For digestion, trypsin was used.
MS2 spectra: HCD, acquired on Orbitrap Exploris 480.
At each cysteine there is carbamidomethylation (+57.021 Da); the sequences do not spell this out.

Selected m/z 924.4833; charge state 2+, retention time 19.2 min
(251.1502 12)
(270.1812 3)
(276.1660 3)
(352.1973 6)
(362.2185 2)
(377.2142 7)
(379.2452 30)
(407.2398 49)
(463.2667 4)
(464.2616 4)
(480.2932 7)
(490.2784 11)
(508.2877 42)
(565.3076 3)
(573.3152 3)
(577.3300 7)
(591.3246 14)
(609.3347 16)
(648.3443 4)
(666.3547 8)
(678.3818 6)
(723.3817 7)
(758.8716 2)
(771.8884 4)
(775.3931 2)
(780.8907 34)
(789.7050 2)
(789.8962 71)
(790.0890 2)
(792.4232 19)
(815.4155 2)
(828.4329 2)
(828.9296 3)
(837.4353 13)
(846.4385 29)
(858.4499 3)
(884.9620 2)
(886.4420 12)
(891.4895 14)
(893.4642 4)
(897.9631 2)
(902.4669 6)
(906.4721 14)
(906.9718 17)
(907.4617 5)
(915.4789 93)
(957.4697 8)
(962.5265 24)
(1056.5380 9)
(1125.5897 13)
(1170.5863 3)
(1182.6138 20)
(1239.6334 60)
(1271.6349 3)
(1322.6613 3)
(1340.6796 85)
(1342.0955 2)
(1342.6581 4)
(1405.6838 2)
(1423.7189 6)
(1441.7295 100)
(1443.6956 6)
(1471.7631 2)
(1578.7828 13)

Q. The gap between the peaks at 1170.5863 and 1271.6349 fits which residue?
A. Difference 101.0486, in line with threonine (T) (residue mass 101.0477).

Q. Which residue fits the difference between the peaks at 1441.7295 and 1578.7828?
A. gap=137.0533; residue=histidine (H); residue mass=137.0589

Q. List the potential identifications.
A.
1. GVLHTTGGYAVNTSLTTR, 99%

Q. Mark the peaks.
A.
* 276.1660 = y2
* 377.2142 = y3
* 577.3300 = y5
* 678.3818 = y6
* 792.4232 = y7
* 891.4895 = y8
* 962.5265 = y9
* 1125.5897 = y10
* 1182.6138 = y11
* 1239.6334 = y12
* 1340.6796 = y13
* 1441.7295 = y14
* 1578.7828 = y15
* 789.8962 = y15^2
* 846.4385 = y16^2
* 270.1812 = b3
* 407.2398 = b4
* 508.2877 = b5
* 609.3347 = b6
* 666.3547 = b7
* 723.3817 = b8
* 886.4420 = b9
* 957.4697 = b10
* 1056.5380 = b11
* 1170.5863 = b12
* 1271.6349 = b13
* 1471.7631 = b15
* 837.4353 = b17^2
* 775.3931 = y7-NH3
* 1322.6613 = y13-H2O
* 1423.7189 = y14-H2O
* 780.8907 = y15-H2O^2
* 490.2784 = b5-H2O
* 591.3246 = b6-H2O
* 648.3443 = b7-H2O
* 379.2452 = a4
* 480.2932 = a5
* 858.4499 = a9
* 915.4789 = parent-H2O^2
* 251.1502 = int. LH
* 352.1973 = int. LHT

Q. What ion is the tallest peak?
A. m/z 1441.7295: y14, the last 14 residues (TTGGYAVNTSLTTR), charge 1+.